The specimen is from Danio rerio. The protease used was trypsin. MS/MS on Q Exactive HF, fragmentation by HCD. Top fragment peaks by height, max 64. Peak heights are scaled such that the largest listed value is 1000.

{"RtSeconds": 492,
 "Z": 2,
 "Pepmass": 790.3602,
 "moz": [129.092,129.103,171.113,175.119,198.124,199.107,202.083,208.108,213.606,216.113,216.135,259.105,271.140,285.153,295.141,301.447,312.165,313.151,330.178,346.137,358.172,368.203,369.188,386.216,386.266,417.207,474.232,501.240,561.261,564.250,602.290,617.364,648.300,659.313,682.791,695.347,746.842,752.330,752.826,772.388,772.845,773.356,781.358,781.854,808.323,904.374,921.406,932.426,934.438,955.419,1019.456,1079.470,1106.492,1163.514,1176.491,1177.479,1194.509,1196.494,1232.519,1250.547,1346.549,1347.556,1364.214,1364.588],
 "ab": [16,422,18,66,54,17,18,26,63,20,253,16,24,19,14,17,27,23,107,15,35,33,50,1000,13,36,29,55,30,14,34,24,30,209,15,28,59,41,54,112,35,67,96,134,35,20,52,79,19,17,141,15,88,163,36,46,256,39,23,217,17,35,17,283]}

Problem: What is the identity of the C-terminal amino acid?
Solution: R = arginine.

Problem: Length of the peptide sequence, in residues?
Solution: Its length is 15 residues.

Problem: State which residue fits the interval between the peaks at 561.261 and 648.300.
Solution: The separation is 87.039, consistent with serine (S) at residue mass 87.032.

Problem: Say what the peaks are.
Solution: {"386.216": "y3", "1364.588": "y13", "1194.509": "b12", "216.135": "b2", "1250.547": "y12", "659.313": "y6", "1163.514": "y11", "1019.456": "y9", "781.854": "p-NH3²⁺", "772.388": "y7", "330.178": "b3", "781.358": "p-H2O²⁺", "1106.492": "y10", "932.426": "y8", "175.119": "y1", "746.842": "y14²⁺", "501.240": "y4", "198.124": "b2-H2O", "921.406": "b9", "369.188": "y3-NH3", "1177.479": "b12-NH3", "417.207": "b4", "1176.491": "b12-H2O", "808.323": "b8", "1347.556": "y13-NH3", "602.290": "y5", "368.203": "y3-H2O", "648.300": "b7", "561.261": "b6", "474.232": "b5", "312.165": "b3-H2O", "313.151": "b3-NH3", "1232.519": "y12-H2O", "904.374": "b9-NH3", "202.083": "int(NS)", "171.113": "int(IG)", "199.107": "b2-NH3", "259.105": "int(NSG)", "346.137": "int(NSGS)", "1079.470": "b11", "682.791": "y13²⁺"}

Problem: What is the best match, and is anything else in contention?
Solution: SKNSGSSC[Carbamidomethyl]IGTDPNR
Certainty: very strong, 99%
Not ruled out: n/a